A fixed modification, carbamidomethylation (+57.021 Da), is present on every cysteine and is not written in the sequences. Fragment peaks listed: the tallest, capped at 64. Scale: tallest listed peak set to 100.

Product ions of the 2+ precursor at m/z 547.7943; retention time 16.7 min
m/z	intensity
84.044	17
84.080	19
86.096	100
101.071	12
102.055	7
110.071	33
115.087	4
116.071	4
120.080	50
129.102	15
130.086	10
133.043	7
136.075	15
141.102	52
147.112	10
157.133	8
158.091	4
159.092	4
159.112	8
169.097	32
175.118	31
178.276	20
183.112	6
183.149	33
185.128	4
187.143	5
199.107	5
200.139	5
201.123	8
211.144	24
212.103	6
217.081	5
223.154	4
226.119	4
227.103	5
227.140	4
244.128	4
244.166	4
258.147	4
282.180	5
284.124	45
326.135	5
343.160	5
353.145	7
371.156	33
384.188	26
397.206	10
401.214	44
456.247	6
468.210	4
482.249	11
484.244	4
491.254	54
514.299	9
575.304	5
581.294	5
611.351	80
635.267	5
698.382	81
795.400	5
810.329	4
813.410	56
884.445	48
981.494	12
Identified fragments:
| m/z | ion |
|---|---|
| 175.118 | y1 +R |
| 401.214 | y3 +PE |
| 514.299 | y4 +I |
| 611.351 | y5 +P |
| 698.382 | y6 +S |
| 813.410 | y7 +D |
| 884.445 | y8 +A |
| 981.494 | y9 +P |
| 491.254 | y9^2+ |
| 211.144 | b2 +LP |
| 282.180 | b3 +A |
| 397.206 | b4 +D |
| 484.244 | b5 +S |
| 581.294 | b6 +P |
| 158.091 | y1-NH3 |
| 384.188 | y3-NH3 |
| 795.400 | y7-H2O |
| 482.249 | y9-H2O^2+ |
| 183.149 | a2 |
| 456.247 | a5 |
| 141.102 | int. PA-CO |
| 169.097 | int. PA |
| 199.107 | int. PE-CO |
| 227.103 | int. PE |
| 284.124 | int. PAD |
| 371.156 | int. PADS |
| 468.210 | int. PADSP |
| 84.044 | E-H2O immonium |
| 86.096 | L/I immonium |
| 102.055 | E immonium |
Call: LPADSPIPER, very high
Mods: none; Elemental formula: C48H79N13O16; Explained intensity: 73%; Bond coverage: 8 of 9; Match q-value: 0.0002; Organism: Homo sapiens; Order taken from the database: P8-E9

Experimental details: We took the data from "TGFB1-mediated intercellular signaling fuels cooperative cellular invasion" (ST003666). Taxon: Homo sapiens. Recorded for this sample: material: conditioned medium; strain: follower subpopulation. The peptides result from digestion with trypsin. Spectra were recorded on Thermo Orbitrap Fusion Lumos Tribrid using HCD fragmentation.